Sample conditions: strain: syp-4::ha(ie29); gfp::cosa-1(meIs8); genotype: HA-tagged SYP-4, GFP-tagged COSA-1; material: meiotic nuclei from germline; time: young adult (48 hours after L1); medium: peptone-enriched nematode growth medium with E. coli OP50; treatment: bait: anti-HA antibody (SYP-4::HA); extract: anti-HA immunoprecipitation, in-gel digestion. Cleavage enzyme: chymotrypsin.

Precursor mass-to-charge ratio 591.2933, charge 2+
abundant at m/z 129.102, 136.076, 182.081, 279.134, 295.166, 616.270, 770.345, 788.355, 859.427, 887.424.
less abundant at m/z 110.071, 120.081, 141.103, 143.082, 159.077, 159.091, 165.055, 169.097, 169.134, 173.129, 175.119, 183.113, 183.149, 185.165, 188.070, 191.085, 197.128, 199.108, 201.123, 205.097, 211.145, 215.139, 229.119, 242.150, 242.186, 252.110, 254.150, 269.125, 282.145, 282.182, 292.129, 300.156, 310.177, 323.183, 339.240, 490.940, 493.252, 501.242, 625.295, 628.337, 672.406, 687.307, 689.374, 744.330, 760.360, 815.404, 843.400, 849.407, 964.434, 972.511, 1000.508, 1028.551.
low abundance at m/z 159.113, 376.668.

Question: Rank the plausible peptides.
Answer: DRTGADATVIY (99%)

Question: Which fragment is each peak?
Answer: 136.08 -> Y immonium; 182.08 -> y1; 295.17 -> y2; 501.24 -> b5; 616.27 -> b6; 687.31 -> b7; 760.36 -> a8; 770.35 -> b8-H2O; 788.36 -> b8; 859.43 -> a9; 887.42 -> b9; 972.51 -> a10; 1000.51 -> b10

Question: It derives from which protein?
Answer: Succinate--CoA ligase [ADP/GDP-forming] subunit alpha, mitochondrial (sucl-2, O02642), residues 88 to 98.

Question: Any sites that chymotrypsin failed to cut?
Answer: No missed sites.

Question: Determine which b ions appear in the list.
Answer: b5, b6, b7, b8, b9 and b10.

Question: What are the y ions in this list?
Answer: y1 and y2.